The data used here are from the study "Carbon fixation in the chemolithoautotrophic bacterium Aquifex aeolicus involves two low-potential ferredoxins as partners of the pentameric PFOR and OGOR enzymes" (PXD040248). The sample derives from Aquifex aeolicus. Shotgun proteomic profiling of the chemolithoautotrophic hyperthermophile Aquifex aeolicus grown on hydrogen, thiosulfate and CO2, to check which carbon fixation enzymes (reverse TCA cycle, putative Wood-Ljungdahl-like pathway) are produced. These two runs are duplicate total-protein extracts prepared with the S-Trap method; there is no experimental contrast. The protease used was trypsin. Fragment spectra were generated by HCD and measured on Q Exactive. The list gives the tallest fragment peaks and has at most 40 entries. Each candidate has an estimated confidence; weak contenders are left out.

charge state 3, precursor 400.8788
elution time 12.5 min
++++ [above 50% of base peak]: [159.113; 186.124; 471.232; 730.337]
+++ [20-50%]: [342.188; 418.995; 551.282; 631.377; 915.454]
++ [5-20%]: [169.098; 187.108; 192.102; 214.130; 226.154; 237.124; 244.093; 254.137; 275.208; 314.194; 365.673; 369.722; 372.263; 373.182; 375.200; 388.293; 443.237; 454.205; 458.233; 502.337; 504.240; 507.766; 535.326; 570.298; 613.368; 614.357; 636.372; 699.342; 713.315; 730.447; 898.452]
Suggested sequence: VSVGKPEENNK - confident, 99%
Mods: none; Molecular formula: C50H85N15O19; Calculated monoisotopic mass: 1199.6146 Da; Mass error: -0.0 ppm; Matched intensity: 35%; Protein match: Histidinol-phosphate aminotransferase (hisC, O67857); Protein positions: 328-338; Measured neutral mass: 1199.615 Da; Stretches of unproven order: G4-K5, P6-E7, N9-K11
Marked peaks: 730.337: y6, 159.113: a2, 551.282: y10(2+), 915.454: y8, 187.108: b2, 458.233: y8(2+), 365.673: y6(2+), 713.315: y6-17, 507.766: y9(2+), 169.098: b2-18, 375.200: y3, 504.240: y4
Further peaks fit a co-eluting peptide: RGQEVENLKK (3+), giving 214.130: b2, 275.208: y2, 342.188: b3, 388.293: y3, 471.232: b4, 502.337: y4, 570.298: b5, 631.377: y5, 699.342: b6, 730.447: y6